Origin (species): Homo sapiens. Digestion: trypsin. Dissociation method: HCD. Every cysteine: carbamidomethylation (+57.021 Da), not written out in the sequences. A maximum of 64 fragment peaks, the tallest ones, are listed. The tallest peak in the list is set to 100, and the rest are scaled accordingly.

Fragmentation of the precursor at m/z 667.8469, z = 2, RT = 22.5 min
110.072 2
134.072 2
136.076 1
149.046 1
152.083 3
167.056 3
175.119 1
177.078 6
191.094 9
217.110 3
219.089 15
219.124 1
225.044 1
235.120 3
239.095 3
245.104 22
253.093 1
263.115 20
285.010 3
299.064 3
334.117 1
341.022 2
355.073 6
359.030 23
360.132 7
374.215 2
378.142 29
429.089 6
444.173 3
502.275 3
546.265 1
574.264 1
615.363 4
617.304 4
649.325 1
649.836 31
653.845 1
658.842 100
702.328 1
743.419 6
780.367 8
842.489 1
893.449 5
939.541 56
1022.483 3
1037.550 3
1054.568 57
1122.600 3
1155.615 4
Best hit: (ac)-HTDPVQLQAAGR (99%)
Monoisotopic mass: 1333.6739 Da
Intensity explained: 62%
Bonds covered: 9 of 11
Protein match: GRB2-related adapter protein 2 (GRAP2, O75791)
Location: 261-272
Ions assigned: 110.072 (immonium H), 152.083 (a1), 175.119 (y1), 263.115 (b2-H2O), 374.215 (y4), 378.142 (b3-H2O), 502.275 (y5), 574.264 (b5-H2O), 615.363 (y6), 658.842 (parent-H2O²⁺), 702.328 (b6-H2O), 743.419 (y7), 842.489 (y8), 939.541 (y9), 1037.550 (y10-NH3), 1054.568 (y10), 1155.615 (y11)